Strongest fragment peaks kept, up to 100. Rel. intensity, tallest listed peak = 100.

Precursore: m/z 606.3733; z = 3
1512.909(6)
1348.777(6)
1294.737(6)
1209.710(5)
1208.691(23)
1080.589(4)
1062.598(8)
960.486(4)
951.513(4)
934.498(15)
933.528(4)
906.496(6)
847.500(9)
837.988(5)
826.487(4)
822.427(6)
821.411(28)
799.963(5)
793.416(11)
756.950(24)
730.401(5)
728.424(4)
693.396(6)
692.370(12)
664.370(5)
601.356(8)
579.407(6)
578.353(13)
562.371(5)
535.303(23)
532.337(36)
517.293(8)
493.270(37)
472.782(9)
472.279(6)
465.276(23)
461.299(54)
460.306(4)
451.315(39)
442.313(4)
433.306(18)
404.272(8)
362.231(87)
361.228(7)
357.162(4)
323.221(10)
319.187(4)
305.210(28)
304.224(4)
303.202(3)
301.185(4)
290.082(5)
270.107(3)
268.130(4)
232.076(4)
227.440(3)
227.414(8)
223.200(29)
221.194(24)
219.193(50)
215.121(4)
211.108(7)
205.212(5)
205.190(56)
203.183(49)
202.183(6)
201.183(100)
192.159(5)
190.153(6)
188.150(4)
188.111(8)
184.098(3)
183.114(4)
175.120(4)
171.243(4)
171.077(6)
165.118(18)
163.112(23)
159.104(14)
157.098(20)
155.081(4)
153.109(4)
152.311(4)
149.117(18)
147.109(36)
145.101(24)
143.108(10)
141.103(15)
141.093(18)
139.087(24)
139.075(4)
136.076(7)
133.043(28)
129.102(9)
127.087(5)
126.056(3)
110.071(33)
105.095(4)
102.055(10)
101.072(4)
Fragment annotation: y1 +K(itraq8) = 451.32, y2++ +K(itraq8) = 442.31, b1 +(itraq8)-G = 362.23, b2 +V = 461.30, b3 +A = 532.34, b4 +C(cam) = 692.37, b5 +E = 821.41, b6 +I = 934.50, b7-H2O = 1348.78, a2 = 433.31, a4 = 664.37, a5 = 793.42, a6 = 906.50, Imm-E = 102.06, Imm-C(cam) = 133.04, intact tag = 305.21
Peptide matches:
- (itraq8)-GVAC(cam)EIK(itraq8)K(itraq8)	0.99
Error: -1.5 ppm
Backbone bonds with an ion: 7 of 7
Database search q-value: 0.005
Observed mass: 1816.098 Da
Residues the ladder does not order: none

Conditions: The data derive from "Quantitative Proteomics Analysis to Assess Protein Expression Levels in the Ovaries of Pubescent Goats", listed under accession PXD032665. Sample species: Capra hircus. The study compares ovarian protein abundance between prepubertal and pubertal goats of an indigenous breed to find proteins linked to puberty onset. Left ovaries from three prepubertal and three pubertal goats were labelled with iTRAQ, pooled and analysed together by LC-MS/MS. Recorded for this sample: strain: Anhui white goat; material: ovary; itraq mix: prepubertal and pubertal ovaries. Protease used: trypsin. The instrument used was Q Exactive HF.